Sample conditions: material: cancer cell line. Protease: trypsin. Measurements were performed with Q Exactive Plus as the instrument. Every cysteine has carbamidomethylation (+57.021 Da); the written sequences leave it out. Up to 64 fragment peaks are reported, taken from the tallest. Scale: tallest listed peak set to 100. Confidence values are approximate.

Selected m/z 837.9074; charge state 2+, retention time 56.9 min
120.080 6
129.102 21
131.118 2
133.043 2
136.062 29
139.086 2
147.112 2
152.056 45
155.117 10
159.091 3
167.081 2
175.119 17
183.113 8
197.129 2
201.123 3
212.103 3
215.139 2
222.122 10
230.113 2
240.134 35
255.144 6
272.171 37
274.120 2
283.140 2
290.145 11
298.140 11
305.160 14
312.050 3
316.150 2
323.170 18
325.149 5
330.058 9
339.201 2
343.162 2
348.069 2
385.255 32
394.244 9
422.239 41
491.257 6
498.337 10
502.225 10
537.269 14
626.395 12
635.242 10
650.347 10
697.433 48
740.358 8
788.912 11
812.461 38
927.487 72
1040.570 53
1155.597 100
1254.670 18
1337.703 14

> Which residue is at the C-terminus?
Arginine (R).

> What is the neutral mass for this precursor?
Applying (m/z − 1.00728) × 2 yields 1673.800 Da.

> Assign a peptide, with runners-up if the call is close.
(pyro)-QKT(ph)VDIDDAQILPR
Assignment confidence: confident, 99%

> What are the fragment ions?
y(1) +R (175.119); y(2) +P (272.171); y(3) +L (385.255); y(4) +I (498.337); y(5) +Q (626.395); y(6) +A (697.433); y(7) +D (812.461); y(8) +D (927.487); y(9) +I (1040.570); y(10) +D (1155.597); y(11) +V (1254.670); b(2) +(pyro)-QK (240.134); b(5) +T(ph)VD (635.242); y(2)-NH3 (255.144); y(12)-H3PO4 (1337.703); b(2)-H2O (222.122); b(3)-H3PO4 (323.170); b(4)-H3PO4 (422.239); b(5)-H3PO4 (537.269); b(6)-H3PO4 (650.347); parent-H3PO4^2 (788.912)

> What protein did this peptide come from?
Ral GTPase-activating protein subunit alpha-1 (RALGAPA1, Q6GYQ0), residues 752 to 765.

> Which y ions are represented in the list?
y1, y2, y3, y4, y5, y6, y7, y8, y9, y10 and y11.

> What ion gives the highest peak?
m/z 1155.597: y(10), the last 10 residues (DIDDAQILPR), charge 1+.